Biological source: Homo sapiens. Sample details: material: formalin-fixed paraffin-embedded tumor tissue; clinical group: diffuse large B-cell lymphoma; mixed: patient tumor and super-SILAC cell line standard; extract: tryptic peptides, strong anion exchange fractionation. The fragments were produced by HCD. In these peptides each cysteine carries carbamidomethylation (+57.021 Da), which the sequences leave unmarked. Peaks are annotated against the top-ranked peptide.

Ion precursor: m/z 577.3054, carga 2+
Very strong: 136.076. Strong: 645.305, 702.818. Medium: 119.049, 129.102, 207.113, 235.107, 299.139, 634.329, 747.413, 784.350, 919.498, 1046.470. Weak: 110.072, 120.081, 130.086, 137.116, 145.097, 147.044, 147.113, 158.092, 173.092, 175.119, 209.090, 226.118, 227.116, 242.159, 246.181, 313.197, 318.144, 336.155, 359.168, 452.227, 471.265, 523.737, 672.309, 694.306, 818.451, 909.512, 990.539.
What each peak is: 147.113 y1 +K; 634.329 y6; 747.413 y7 +I; 818.451 y8 +A; 919.498 y9 +T; 990.539 y10 +A; 235.107 b2 +YA; 336.155 b3 +T; 129.102 y1-H2O; 130.086 y1-NH3; 318.144 b3-H2O; 207.113 a2; 145.097 AT-CO internal; 173.092 AT internal; 136.076 immonium Y
Best hit: YATAISTQ[Deamidated]VAK
ID confidence: 0.90
Mods: deamidation on Q8 | Theoretical neutral mass: 1152.6027 Da | Error: -5.5 ppm | Matched intensity: 53% | Cleavages seen: 6 of 10 | Measured neutral mass: 1152.596 Da | Order not shown by the fragments: S6-A10